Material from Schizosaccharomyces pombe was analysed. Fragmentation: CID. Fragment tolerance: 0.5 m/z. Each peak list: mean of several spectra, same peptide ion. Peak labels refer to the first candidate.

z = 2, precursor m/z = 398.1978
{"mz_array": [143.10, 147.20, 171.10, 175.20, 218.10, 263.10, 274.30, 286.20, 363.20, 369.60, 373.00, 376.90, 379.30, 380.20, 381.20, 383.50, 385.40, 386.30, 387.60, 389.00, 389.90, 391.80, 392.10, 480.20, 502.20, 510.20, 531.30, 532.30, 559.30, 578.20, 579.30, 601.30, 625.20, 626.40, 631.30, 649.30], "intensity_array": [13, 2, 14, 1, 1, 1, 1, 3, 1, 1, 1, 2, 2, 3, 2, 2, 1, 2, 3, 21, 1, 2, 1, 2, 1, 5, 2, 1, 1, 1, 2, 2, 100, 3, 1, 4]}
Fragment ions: y3+ +YAK = 381.20, y4+ +E = 510.20, y5+ +D = 625.20, b2+ +GL = 171.10, b3+ +D = 286.20, b6+ +EYA = 649.30, a2+ = 143.10, precursor-H2O++ = 389.00
ID: GLDEYAK (secure, 99%)
PTMs: none | Molecular formula: C35H54N8O13 | Calculated mass: 794.3810 Da | Backbone bonds with an ion: 4 of 6 | Species: Schizosaccharomyces pombe | Residues whose order the peaks leave open: G1-L2, Y5-A6